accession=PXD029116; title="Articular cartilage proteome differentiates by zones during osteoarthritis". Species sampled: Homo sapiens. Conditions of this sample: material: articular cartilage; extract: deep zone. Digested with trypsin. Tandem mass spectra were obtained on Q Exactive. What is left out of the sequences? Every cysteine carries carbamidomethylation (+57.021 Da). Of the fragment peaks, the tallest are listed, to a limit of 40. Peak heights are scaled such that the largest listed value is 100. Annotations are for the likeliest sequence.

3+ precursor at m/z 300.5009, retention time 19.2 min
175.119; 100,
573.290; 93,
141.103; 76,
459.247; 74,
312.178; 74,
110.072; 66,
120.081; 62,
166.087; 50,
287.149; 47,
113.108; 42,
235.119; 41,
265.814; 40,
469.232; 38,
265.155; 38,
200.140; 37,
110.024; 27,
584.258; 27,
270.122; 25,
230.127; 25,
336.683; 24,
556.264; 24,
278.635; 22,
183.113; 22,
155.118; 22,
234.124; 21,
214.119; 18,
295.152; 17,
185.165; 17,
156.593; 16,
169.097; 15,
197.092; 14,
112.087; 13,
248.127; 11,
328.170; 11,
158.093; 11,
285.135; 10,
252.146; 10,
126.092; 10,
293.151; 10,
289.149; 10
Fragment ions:
175.119 → y1 +R
312.178 → y2 +H
156.593 → y2++
459.247 → y3 +F
230.127 → y3++
573.290 → y4 +N
287.149 → y4++
336.683 → y5++ +V
158.093 → y1-NH3
295.152 → y2-NH3
556.264 → y4-NH3
278.635 → y4-NH3++
328.170 → y5-NH3++
200.140 → a2
214.119 → internal VN
285.135 → internal FH
110.072 → imm. H
112.087 → imm. R-NH3
120.081 → imm. F
Proposed sequence: NLVNFHR
Probability correct: 99%
Alternatives: none
Mods: none; Calculated monoisotopic mass: 898.4773 Da; Precursor error: +3.9 ppm; Explained intensity: 57%; Cleavages seen: 5 of 6; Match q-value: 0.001; Source protein: Phospholipase A2, membrane associated (PLA2G2A, P14555); Species: Homo sapiens; Measured neutral mass: 898.481 Da